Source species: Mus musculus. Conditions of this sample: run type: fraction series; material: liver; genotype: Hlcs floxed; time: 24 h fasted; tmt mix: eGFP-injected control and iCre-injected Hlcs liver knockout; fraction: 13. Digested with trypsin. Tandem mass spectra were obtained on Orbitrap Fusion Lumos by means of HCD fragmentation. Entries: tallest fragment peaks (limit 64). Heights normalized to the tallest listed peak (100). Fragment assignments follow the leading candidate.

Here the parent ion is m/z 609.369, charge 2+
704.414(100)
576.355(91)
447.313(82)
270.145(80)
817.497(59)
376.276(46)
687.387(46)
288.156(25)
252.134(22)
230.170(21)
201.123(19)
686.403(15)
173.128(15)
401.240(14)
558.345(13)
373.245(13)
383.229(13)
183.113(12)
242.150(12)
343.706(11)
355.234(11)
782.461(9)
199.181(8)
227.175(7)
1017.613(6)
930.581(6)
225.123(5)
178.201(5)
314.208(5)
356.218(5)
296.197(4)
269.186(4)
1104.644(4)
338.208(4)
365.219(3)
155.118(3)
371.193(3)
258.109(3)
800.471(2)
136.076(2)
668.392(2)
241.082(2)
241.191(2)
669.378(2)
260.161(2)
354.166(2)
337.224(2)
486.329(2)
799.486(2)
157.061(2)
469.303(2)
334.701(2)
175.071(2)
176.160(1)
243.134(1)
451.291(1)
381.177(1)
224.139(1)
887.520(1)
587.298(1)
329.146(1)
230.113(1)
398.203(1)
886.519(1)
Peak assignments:
mz,ion
157.061,internal SS-H2O
173.128,a2
175.071,internal SS
183.113,b2-H2O
199.181,internal LL-CO
201.123,b2
227.175,internal LL
230.113,internal QE-CO
230.170,cleaved tag
242.150,internal LQ
258.109,internal QE
260.161,a3
270.145,b3-H2O
288.156,b3
296.197,internal SLL-H2O
314.208,internal SLL
329.146,internal QEA
343.706,y4-H2O++
355.234,internal LLQ
371.193,internal LQE
373.245,a4
376.276,y1
383.229,b4-H2O
401.240,b4
447.313,y2
558.345,y3-H2O
576.355,y3
686.403,y4-H2O
687.387,y4-NH3
704.414,y4
799.486,y5-H2O
800.471,y5-NH3
817.497,y5
930.581,y6
1017.613,y7
1104.644,y8
Top hit: ISSLLQEAK[+229.1629]
Confidence in the match: 0.99
Modifications: a TMT 6/10/11-plex tag on K9; Formula: C51[13C]4H97N12[15N]O17; Theoretical neutral mass: 1216.7230 Da; Explained intensity: 89%; Backbone bonds with an ion: 8 of 8; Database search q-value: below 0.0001; Source protein: Formimidoyltransferase-cyclodeaminase (Ftcd, Q91XD4); Protein positions: 518-526; Organism: Mus musculus; Measured neutral mass: 1216.723 Da; Residues the ladder does not order: none